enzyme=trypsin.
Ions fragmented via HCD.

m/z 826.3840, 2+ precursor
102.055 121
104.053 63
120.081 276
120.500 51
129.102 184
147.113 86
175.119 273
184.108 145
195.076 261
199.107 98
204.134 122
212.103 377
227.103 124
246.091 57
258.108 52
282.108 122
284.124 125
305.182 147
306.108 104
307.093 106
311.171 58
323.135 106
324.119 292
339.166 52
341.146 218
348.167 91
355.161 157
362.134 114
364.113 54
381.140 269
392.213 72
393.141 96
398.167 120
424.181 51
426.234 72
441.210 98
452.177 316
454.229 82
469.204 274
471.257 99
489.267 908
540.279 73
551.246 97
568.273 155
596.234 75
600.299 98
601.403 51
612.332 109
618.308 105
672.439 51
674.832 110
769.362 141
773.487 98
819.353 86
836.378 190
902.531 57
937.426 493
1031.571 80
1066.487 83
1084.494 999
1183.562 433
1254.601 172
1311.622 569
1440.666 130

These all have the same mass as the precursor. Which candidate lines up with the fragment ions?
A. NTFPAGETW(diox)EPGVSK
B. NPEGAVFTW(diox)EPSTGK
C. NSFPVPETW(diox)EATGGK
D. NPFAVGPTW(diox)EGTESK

B - NPEGAVFTW(diox)EPSTGK.

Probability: 0.90
Annotation: y(1) at 147.113 | y(2) at 204.134 | y(3) at 305.182 | y(4) at 392.213 | y(5) at 489.267 | y(6) at 618.308 | y(7) at 836.378 | y(8) at 937.426 | y(9) at 1084.494 | y(10) at 1183.562 | y(11) at 1254.601 | y(12) at 1311.622 | y(13) at 1440.666 | y(14)^2 at 769.362 | b(2) at 212.103 | b(3) at 341.146 | b(4) at 398.167 | b(5) at 469.204 | b(6) at 568.273 | y(1)-18 at 129.102 | y(5)-18 at 471.257 | y(6)-18 at 600.299 | y(7)-17 at 819.353 | y(9)-18 at 1066.487 | b(2)-17 at 195.076 | b(3)-18 at 323.135 | b(3)-17 at 324.119 | b(4)-17 at 381.140 | b(5)-17 at 452.177 | b(6)-17 at 551.246 | a(2) at 184.108 | a(5) at 441.210 | a(6) at 540.279 | PE-28 internal at 199.107 | PE internal at 227.103 | EGA internal at 258.108 | PEG internal at 284.124 | PEGA internal at 355.161 | PEGAV internal at 454.229 | FTW(diox)E internal at 596.234 | E immonium at 102.055 | F immonium at 120.081